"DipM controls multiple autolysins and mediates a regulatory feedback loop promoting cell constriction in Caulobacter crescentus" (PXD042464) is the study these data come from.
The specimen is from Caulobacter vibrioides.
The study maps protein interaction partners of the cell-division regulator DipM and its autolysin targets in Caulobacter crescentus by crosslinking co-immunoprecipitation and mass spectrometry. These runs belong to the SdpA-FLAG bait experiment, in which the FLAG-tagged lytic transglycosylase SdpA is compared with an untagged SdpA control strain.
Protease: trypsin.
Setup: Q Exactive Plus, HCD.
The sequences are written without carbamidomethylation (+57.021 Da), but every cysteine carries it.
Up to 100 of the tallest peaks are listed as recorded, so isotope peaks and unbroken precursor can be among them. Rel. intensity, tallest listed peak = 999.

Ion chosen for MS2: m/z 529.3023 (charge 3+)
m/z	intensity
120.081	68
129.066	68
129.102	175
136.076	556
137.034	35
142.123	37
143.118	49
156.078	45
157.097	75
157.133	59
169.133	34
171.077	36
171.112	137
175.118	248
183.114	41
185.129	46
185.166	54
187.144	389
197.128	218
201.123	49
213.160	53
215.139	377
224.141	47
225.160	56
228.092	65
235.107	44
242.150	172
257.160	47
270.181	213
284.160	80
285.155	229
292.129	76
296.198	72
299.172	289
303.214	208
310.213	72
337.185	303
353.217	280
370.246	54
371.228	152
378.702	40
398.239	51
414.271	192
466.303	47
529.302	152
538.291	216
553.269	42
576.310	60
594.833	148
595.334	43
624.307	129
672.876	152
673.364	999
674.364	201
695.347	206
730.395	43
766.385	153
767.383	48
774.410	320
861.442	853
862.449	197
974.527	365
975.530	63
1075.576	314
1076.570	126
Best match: GAIGVITLSTPSGEKR
Estimated probability: 99%
Formula: C68H120N20O23
Monoisotopic mass: 1584.8835 Da
Share of listed intensity explained: 74%
Bond coverage: 12 of 15
Taxon: Caulobacter vibrioides
Precursor neutral mass: 1584.885 Da
Stretches of unproven order: G1-A2, S12-E14
Fragment matches: y1+ (175.12); y2+ (303.21); y5+ (576.31); y6+ (673.36); y6++ (337.19); y7+ (774.41); y8+ (861.44); y9+ (974.53); y10+ (1075.58); y10++ (538.29); y11++ (594.83); y13++ (672.88); b2+ (129.07); b3+ (242.15); b4+ (299.17); b5+ (398.24); y7-H2O++ (378.70); b3-H2O+ (224.14); a5+ (370.25); precursor+++ (529.30); int. GV-CO (129.10); int. IG-CO (143.12); int. GV (157.10); int. AI-CO (157.13); int. IG (171.11); int. LS-H2O (183.11); int. AI (185.13); int. VI-CO (185.17); int. IT-CO (187.14); int. IT-H2O (197.13); int. LS (201.12); int. VI (213.16); int. IT (215.14); int. IGV (270.18); int. GVIT (371.23); y11++ 13C (595.33); y6+ 13C (674.36); y8+ 13C (862.45); y9+ 13C (975.53); y10+ 13C (1076.57)